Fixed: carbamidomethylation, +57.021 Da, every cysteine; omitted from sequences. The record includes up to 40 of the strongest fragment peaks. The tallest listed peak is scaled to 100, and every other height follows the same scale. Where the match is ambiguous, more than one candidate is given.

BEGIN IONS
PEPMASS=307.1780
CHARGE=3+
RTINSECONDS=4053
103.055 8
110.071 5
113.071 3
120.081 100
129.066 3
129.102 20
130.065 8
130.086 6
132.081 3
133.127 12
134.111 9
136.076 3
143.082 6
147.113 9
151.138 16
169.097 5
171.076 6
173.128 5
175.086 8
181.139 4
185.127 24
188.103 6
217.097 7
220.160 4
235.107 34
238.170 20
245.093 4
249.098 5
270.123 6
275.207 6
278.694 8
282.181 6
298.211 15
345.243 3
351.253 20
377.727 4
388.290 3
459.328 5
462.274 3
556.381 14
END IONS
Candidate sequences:
1. FN[+0.9840]TPALKK	strong, 90%
Modified residues: deamidation on N2 | Monoisotopic mass: 918.5175 Da | Matched intensity: 57% | Bond coverage: 5 of 7 | Source protein: Tyrosine--tRNA ligase, cytoplasmic (YARS1, P54577) | Residues: 328-335 | Taxon: Homo sapiens | Measured neutral mass: 918.512 Da
Fragment assignments:
* 120.08 = immonium F
* 129.10 = y1-H2O
* 130.09 = y1-NH3
* 147.11 = y1
* 169.10 = int PA
* 185.13 = int AL
* 235.11 = a2
* 245.09 = b2-H2O
* 275.21 = y2
* 278.69 = y5^2
* 282.18 = int PAL
* 377.73 = y7-H2O^2
* 388.29 = y3
* 459.33 = y4
* 556.38 = y5

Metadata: Sample: Homo sapiens. SILAC-labelled cell lysates mixed 1:1:1, LysC/trypsin digestion, TiO2 phosphopeptide enrichment (three rounds); nanoLC C18 50 cm, 250 min gradient, Q Exactive DDA Top10 (phospho) or Top12 (proteome); MaxQuant. Digestion of the proteins employed trypsin. Fragmentation | HCD.